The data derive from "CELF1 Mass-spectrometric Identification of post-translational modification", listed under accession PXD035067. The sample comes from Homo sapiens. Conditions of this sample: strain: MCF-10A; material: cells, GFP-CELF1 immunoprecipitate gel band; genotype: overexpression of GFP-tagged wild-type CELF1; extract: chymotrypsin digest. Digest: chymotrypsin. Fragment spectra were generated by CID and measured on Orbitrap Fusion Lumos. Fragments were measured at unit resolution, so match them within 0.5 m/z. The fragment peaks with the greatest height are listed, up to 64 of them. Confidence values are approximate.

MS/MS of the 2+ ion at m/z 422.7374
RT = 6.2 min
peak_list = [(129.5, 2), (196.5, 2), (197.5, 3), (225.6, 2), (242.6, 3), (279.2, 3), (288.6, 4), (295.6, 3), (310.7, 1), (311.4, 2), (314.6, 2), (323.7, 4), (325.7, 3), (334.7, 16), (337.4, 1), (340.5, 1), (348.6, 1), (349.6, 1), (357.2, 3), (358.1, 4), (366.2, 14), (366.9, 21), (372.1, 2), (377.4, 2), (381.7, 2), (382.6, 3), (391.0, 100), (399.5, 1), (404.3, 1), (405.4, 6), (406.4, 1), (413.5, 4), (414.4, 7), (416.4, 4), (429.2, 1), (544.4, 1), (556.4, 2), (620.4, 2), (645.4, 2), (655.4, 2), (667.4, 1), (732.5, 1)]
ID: (-17.03)-QIGM(+15.99)KRL
Assignment confidence: 0.98
Mods: cyclisation to pyroglutamate on the N-terminus and oxidation on M4
Molecular formula: C36H65N11O10S
Theoretical neutral mass: 843.4637 Da
Order not shown by the fragments: I2-M4, K5-L7
Marked peaks: 366.9 = y6++, 416.4 = y3